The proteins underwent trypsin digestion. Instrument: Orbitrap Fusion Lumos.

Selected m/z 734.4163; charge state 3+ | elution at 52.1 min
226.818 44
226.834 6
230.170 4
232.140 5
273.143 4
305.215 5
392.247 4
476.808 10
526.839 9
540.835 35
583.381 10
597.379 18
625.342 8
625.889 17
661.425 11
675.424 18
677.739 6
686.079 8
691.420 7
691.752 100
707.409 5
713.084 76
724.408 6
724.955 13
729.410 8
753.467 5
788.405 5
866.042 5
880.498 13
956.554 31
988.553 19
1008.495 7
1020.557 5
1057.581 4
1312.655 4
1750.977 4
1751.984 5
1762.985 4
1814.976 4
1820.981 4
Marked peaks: y2+ 232.140, whole tag 305.215, b1+ 392.247, b3++ 476.808, b4++ 540.835, b5++ 597.379, b6++ 625.889, b7++ 675.424, parent-CH4SO+++ 713.084, b8++ 724.955, b9++ 753.467, y8-CH4SO+ 788.405, y10+ 1008.495, y11-CH4SO+ 1057.581
Potential peptides: {"[TMTpro]-SK[TMTpro]QQIGVVGM[Oxidation]AVM[Oxidation]GR": "99%"}
PTMs: a TMTpro tag on the N-terminus, a TMTpro tag on K2, oxidation on M10 and oxidation on M13 | Theoretical neutral mass: 2200.2317 Da | Precursor error: -2.1 ppm | Share of listed intensity explained: 40% | Bonds covered: 9 of 14 | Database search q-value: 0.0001 | Precursor neutral mass: 2200.227 Da | Order taken from the database: K2-Q3, M10-M13, G14-R15